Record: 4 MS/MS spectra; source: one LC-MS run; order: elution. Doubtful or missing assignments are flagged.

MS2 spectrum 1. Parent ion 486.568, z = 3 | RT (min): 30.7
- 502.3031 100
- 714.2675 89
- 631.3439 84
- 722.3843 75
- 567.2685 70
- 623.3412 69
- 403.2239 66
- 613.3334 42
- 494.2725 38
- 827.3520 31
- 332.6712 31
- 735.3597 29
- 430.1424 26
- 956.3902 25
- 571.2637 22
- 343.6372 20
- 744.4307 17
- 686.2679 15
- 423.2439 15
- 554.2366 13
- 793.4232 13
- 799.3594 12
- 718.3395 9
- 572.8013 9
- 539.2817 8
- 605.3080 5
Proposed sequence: FHPDGC(+57.02)LEVIDR
How sure: fair, 75%
Other candidates: FHPDGC(+57.02)LEIVDR (speculative, 15%)
The evidence is split between these peptides.
Labelled peaks under the best match: 403.2239: y3+, 430.1424: internal-PDGC(+57.02), 502.3031: y4+, 554.2366: b5+, 613.3334: y5-H2O+, 631.3439: y5+, 686.2679: a6+, 714.2675: b6+, 744.4307: y6+, 799.3594: a7+, 827.3520: b7+, 956.3902: b8+

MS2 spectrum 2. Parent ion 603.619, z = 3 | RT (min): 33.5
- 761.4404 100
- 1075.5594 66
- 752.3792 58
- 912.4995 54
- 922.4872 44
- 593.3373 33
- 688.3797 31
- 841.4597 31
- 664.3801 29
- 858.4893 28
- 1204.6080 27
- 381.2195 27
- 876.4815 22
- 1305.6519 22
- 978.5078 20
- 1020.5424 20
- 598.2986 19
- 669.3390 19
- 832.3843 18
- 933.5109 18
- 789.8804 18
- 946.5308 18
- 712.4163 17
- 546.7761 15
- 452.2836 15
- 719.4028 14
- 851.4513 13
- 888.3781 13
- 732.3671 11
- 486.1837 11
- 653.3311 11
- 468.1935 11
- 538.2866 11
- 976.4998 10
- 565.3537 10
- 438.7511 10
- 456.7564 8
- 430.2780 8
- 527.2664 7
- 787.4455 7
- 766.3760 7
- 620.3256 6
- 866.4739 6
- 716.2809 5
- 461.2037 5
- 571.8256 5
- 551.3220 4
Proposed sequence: TEDGTTEYAEFLHAPK
How sure: firm, 99%
Other candidates: n/a
Matched intensity: 32%
Species: Arabidopsis thaliana
Labelled peaks: 456.7564: y8++, 486.1837: b5-H2O+, 527.2664: internal-EFLH, 538.2866: y9++, 565.3537: y5+, 653.3311: y11++, 712.4163: y6+, 716.2809: b7-H2O+, 732.3671: y13++, 789.8804: y14++, 841.4597: y7+, 912.4995: y8+, 1075.5594: y9+, 1204.6080: y10+, 1305.6519: y11+

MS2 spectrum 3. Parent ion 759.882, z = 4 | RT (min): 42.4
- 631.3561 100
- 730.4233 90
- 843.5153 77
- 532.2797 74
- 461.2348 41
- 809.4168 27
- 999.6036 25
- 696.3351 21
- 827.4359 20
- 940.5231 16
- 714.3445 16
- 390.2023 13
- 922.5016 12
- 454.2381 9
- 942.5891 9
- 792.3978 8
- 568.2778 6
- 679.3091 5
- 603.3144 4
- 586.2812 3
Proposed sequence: EQTLNQLLTEM(+15.99)DGFEGNTGVIVVAATNR
How sure: good, 90%
Other candidates: n/a
Matched intensity: 90%
Labelled peaks: 390.2023: y3+, 454.2381: b4-H2O+, 532.2797: y5+, 568.2778: b5-H2O+, 586.2812: b5+, 631.3561: y6+, 696.3351: b6-H2O+, 714.3445: b6+, 730.4233: y7+, 809.4168: b7-H2O+, 827.4359: b7+, 843.5153: y8+, 922.5016: b8-H2O+, 940.5231: b8+, 942.5891: y9+, 999.6036: y10+

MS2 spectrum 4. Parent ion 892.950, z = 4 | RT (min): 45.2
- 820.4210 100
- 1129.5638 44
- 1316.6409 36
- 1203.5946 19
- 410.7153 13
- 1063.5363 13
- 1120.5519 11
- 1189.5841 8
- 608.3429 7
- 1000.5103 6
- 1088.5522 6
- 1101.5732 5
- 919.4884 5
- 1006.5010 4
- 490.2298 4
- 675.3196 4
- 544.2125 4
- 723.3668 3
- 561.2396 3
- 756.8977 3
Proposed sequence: LDNFLDKLEEVTIFHANSNGFTGSVPDFSNLK
How sure: good, 90%
Other candidates: n/a
Matched intensity: 86%
Labelled peaks: 410.7153: y7++, 490.2298: b4+, 608.3429: y5+, 723.3668: y6+, 756.8977: b13-H2O++, 820.4210: y7+, 919.4884: y8+, 1000.5103: b17++, 1006.5010: y9+, 1063.5363: y10+, 1088.5522: b9+, 1120.5519: b20-H2O++, 1129.5638: b20++, 1316.6409: b24-H2O++

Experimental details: The origin of the sample is Arabidopsis thaliana. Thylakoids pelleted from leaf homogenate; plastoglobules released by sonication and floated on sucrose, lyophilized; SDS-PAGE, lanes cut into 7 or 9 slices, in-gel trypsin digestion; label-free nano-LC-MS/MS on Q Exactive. The proteins had been digested by trypsin. The spectra were recorded on Q Exactive.